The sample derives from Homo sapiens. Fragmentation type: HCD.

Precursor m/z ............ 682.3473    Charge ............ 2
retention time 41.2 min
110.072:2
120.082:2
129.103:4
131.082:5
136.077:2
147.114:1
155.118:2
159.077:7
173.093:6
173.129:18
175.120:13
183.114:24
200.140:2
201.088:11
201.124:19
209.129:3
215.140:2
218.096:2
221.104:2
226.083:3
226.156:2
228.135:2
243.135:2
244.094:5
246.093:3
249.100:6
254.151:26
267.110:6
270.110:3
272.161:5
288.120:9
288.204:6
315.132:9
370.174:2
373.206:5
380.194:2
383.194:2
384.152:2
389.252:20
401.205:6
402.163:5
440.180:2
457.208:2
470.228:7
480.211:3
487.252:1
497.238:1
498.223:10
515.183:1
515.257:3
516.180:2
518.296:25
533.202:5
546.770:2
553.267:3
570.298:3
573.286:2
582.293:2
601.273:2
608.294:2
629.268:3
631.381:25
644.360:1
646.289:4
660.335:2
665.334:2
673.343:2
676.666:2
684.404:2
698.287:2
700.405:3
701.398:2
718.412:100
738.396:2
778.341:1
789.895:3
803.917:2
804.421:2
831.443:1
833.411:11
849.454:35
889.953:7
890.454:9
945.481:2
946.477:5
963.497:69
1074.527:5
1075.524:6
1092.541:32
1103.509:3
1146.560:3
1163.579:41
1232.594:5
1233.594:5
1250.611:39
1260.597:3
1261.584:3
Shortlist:
1) ISAENMSLETLR [almost certain]
Modified residues: none
Calculated mass: 1362.6813 Da
Bond coverage: 11 of 11
From protein: DNA repair protein XRCC4 (XRCC4, Q13426)
Protein positions: 314-325
Taxon: Homo sapiens
Residues whose order the peaks leave open: none
Peak identities: y6 718.41, y8 963.50, y10 1163.58, y11 1250.61, y7 849.45, y9 1092.54, b3-H2O 254.15, y4 518.30, y5 631.38, b2-H2O 183.11, y3 389.25, b2 201.12, a2 173.13, y1 175.12, int(AE) 201.09, b5-NH3 498.22, int(AEN) 315.13, int(SAE) 288.12, int(SA) 159.08, y2 288.20, b4 401.21, y9-NH3 1075.52, int(AE-CO) 173.09, y8-NH3 946.48, y11-NH3 1233.59, int(EN) 244.09, int(SAEN) 402.16, y9-H2O 1074.53, int(SA-CO) 131.08, b3 272.16, y11-H2O 1232.59, b6 646.29, b6-NH3 629.27, int(NM) 246.09, y6-H2O 700.41, y10-NH3 1146.56, int(SAE-H2O) 270.11, int(EN-H2O) 226.08, y10-H2O(2+) 573.29, parent-H2O(2+) 673.34, b4-H2O 383.19, int(TL) 215.14, y9(2+) 546.77, int(LE) 243.14, y8-H2O 945.48, y10(2+) 582.29, int(NM-CO) 218.10, b5-H2O 497.24, y7-H2O 831.44